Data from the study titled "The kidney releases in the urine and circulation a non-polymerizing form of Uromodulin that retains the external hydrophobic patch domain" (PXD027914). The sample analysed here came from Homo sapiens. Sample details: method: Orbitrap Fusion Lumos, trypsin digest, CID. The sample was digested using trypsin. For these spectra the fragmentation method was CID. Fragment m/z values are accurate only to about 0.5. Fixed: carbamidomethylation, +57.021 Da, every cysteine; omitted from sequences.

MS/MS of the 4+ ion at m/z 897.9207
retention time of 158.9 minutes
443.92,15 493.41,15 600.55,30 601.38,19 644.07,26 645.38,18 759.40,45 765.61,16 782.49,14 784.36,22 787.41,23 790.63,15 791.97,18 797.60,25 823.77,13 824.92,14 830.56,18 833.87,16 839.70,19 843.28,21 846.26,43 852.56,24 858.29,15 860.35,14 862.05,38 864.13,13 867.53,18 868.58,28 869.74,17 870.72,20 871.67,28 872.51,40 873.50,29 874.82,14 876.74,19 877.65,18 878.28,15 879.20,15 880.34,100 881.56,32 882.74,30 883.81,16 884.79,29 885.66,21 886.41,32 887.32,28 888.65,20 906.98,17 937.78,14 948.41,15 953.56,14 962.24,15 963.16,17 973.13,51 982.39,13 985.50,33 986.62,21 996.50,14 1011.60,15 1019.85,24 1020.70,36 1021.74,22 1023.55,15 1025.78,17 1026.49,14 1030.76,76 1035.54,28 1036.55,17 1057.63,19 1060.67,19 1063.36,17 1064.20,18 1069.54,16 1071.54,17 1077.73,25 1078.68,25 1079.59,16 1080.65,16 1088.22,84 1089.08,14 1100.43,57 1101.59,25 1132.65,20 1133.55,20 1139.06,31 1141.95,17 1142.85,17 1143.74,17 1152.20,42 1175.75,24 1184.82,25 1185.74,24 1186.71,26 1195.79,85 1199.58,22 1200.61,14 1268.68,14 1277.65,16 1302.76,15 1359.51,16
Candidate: TPEVTCVVVDVSQDDPEVQFTWYINNEQVR and a sodium ion in place of a proton (+21.982 Da), position not fixed by the fragments - 40%
Peaks accounted for:
ion	m/z
y19²⁺	1195.79
y17²⁺	1088.22
y16²⁺	1030.76
b10	1100.43
y6	759.40
y18²⁺	1152.20
y7	872.51
b9	985.50
b8	886.41
y8	1035.54
b21²⁺	1184.82
b10 iso1	1101.59
b7	787.41
b11	1199.58
b9 iso1	986.62
b19²⁺	1060.67
y5	645.38
y8 iso1	1036.55
b22²⁺	1277.65
b15²⁺	833.87
y21²⁺	1302.76
y15²⁺	962.24
b18²⁺	996.50
b11 iso1	1200.61